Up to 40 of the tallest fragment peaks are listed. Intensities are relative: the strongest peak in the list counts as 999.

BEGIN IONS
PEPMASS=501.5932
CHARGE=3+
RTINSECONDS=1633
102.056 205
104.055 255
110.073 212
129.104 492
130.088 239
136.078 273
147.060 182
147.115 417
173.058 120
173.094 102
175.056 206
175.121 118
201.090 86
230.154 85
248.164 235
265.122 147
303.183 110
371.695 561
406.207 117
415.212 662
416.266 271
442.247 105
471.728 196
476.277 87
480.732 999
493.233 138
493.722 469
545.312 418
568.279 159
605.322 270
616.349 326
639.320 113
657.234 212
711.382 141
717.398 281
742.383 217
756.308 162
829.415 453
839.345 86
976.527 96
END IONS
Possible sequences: {"EAKQEAETAELQR": "confident"}
Mods: none; Formula: C61H103N19O25; Bond coverage: 7 of 12; Species: Leuconostoc gelidum; Order not fixed by the main ion series: E1-A2, K3-E7
Peak labels: 175.121 y1+ | 303.183 y2+ | 416.266 y3+ | 545.312 y4+ | 616.349 y5+ | 717.398 y6+ | 201.090 b2+ | 829.415 y7-NH3+ | 415.212 y7-NH3++ | 568.279 b5-H2O+ | 639.320 b6-H2O+ | 102.056 a1+ | 173.094 a2+

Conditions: Experimental condition: material: bacterial cells; medium: meat simulation medium; time: exponential growth phase. The digesting enzyme was trypsin. Instrument used: Q Exactive HF-X. Fragmentation used: HCD.